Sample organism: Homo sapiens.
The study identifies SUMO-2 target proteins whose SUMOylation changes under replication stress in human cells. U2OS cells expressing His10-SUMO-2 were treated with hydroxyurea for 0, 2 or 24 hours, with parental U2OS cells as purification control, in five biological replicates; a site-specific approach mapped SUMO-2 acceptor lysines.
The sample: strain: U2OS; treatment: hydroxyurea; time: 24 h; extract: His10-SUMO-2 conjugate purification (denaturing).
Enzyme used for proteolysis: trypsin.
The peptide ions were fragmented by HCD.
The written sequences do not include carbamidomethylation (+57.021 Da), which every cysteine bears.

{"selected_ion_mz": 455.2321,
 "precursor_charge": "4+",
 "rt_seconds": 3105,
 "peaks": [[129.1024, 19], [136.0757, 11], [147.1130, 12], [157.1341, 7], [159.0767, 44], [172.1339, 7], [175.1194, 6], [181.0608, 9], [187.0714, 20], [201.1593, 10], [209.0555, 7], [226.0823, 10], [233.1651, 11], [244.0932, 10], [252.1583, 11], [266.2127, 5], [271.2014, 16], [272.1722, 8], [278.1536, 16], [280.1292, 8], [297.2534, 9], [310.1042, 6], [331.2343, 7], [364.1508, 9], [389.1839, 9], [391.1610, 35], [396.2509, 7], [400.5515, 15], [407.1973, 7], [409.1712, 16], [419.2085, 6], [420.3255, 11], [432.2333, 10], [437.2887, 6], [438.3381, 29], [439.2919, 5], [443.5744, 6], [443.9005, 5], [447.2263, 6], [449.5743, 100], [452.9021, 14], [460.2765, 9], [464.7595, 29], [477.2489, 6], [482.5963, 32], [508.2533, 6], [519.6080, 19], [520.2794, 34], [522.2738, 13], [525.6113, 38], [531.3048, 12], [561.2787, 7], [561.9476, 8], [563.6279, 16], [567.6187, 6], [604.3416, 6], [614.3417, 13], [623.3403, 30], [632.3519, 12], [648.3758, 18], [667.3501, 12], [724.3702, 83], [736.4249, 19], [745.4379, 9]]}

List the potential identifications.
1. ENEVFRDWNSRIPR (0.99)

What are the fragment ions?
175.1194: y1
272.1722: y2
464.7595: y7++
522.2738: y8++
400.5515: y9+++
449.5743: y10+++
482.5963: y11+++
525.6113: y12+++
563.6279: y13+++
244.0932: b2
226.0823: b2-H2O

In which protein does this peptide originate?
Zinc finger CCCH domain-containing protein 18 (ZC3H18, Q86VM9), residues 344 to 357.

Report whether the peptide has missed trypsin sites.
Cleavage was missed after R6 and R11, for a total of 2.

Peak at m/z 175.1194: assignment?
The peak at m/z 175.1194 is the ion y1, which here means the last residue (R), charge 1+.

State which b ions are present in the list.
b2.